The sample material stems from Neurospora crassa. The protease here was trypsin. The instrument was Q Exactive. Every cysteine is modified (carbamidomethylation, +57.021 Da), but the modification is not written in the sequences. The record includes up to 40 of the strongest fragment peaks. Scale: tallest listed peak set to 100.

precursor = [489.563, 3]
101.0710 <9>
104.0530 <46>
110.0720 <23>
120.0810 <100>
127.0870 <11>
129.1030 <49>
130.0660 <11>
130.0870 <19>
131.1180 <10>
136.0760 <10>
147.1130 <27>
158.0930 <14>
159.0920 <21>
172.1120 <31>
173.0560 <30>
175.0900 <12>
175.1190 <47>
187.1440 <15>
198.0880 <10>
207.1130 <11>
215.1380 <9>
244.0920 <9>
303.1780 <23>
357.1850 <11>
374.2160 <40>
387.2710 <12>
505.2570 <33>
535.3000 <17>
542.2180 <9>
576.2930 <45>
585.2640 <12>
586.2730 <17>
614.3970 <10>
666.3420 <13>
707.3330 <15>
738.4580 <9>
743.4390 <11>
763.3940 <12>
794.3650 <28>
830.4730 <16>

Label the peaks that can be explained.
175.1190,y1 +R
303.1780,y3 +GA
374.2160,y4 +A
505.2570,y5 +M
576.2930,y6 +A
707.3330,y7 +M
794.3650,y8 +S
173.0560,b2 +DG
244.0920,b3 +A
158.0930,y1-NH3
357.1850,y4-NH3
542.2180,b7-H2O
187.1440,int(TL-CO)
215.1380,int(TL)
104.0530,imm M

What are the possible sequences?
DGAGSATLSMAMAGAR
Confidence: very strong, 99%

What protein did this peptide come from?
Malate dehydrogenase (tca-15, Q7S1D6), residues 235 to 250.

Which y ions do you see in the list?
y1, y3, y4, y5, y6, y7 and y8.

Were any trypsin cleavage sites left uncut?
It has none.

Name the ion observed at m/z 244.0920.
m/z 244.0920 is identified as b3, representing the first 3 residues (DGA), charge 1+.